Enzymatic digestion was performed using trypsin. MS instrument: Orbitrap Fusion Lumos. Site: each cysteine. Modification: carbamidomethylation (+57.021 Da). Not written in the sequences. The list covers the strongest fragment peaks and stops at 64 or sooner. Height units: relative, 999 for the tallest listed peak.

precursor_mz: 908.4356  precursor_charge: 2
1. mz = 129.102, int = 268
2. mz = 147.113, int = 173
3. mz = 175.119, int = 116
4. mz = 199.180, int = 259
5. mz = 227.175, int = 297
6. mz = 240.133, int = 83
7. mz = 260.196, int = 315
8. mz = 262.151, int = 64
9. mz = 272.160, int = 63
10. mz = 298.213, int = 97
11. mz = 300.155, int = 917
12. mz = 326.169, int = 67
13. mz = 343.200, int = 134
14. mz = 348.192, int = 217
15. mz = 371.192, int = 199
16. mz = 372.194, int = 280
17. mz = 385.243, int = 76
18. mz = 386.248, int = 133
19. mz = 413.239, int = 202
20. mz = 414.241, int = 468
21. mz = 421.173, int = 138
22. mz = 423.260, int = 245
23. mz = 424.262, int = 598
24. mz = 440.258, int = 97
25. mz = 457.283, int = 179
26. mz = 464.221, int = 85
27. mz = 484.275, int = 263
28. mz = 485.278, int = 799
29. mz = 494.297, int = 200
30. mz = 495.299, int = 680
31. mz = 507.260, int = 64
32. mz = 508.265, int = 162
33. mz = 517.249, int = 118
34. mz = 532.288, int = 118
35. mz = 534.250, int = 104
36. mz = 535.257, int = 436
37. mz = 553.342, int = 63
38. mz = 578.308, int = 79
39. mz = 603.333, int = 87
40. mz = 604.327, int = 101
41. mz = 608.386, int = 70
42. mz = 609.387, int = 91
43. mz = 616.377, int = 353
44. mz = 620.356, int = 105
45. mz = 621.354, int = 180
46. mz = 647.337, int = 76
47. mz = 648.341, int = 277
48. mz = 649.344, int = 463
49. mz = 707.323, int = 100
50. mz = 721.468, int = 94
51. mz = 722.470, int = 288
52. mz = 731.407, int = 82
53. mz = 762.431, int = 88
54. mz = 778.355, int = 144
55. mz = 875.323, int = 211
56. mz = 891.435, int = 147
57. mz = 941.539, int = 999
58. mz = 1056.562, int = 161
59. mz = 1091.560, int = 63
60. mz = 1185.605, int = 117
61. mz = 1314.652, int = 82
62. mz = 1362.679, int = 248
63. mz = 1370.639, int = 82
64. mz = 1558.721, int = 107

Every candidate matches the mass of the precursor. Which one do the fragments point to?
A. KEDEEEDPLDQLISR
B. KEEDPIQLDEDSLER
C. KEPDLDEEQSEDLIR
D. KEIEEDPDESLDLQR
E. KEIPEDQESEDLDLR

It's A: KEDEEEDPLDQLISR. Matches among the b and y ions: 10 for A, 3 for B, 2 for C, 3 for D and 3 for E.

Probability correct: 99%
Fragment annotation: 941.539 (y8) | 616.377 (y5) | 875.323 (b7) | 1056.562 (y9) | 1185.605 (y10) | 175.119 (y1) | 1558.721 (y13) | 240.133 (b2-H2O) | 1314.652 (y11) | 731.407 (y6) | 326.169 (internal DPL) | 262.151 (y2)